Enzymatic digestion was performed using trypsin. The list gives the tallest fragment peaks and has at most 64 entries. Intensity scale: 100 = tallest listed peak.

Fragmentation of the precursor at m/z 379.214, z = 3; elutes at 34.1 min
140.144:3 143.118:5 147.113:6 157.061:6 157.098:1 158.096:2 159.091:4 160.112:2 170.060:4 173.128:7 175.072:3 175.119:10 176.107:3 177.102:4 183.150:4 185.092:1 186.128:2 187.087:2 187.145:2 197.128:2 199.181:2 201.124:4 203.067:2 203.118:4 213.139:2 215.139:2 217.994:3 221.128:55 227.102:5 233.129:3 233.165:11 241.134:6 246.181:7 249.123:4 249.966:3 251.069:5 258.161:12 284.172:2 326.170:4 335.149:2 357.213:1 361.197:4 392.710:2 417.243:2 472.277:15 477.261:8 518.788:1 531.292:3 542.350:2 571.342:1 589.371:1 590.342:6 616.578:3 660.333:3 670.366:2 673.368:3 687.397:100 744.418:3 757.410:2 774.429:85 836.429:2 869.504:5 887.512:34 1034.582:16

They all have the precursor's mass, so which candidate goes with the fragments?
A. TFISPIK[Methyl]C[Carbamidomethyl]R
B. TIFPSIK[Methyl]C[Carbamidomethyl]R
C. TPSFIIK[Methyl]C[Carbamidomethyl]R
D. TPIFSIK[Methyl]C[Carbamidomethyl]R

A; TFISPIK[Methyl]C[Carbamidomethyl]R.

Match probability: 0.90
Matched peaks: SP-28 internal at 157.10 | IS-28 internal at 173.13 | y1 at 175.12 | SP internal at 185.09 | IS internal at 201.12 | a2 at 221.13 | b2 at 249.12 | y2 at 335.15 | y3 at 477.26 | y4 at 590.34 | y5-17 at 670.37 | y5 at 687.40 | y6 at 774.43 | y7-18 at 869.50 | y7 at 887.51 | y8 at 1034.58